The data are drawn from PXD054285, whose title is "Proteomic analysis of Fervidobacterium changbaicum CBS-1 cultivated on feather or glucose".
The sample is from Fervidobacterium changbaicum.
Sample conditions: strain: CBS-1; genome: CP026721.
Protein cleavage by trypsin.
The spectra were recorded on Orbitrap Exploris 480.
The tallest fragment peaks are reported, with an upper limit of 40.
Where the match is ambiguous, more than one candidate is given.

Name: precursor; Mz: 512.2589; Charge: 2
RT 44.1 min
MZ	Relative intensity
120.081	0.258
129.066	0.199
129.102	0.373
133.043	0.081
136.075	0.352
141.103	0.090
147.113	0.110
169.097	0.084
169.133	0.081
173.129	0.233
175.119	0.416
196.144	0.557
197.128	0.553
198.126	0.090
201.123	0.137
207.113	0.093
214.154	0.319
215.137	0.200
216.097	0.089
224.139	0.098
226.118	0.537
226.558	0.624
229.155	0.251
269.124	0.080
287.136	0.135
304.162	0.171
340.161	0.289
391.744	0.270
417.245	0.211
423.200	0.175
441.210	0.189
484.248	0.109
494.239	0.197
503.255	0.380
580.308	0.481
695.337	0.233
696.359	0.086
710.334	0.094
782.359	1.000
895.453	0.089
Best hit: QISDYIER
Confidence in the match: 0.99
Not ruled out: none found
Formula: C44H70N12O16 | Theoretical neutral mass: 1022.5033 Da | Mass error: -0.0 ppm | Matched intensity: 29% | Bonds covered: 6 of 7 | Source protein: sucrose-phosphate synthase (CBS1_00215, A0AAE5XDH2) | Stretches of unproven order: I2-S3
Matched peaks: 136.075 imm. Y, 175.119 y1, 214.154 a2, 224.139 b2-H2O, 287.136 y2-NH3, 304.162 y2, 417.245 y3, 503.255 prec-H2O++, 580.308 y4, 695.337 y5, 895.453 y7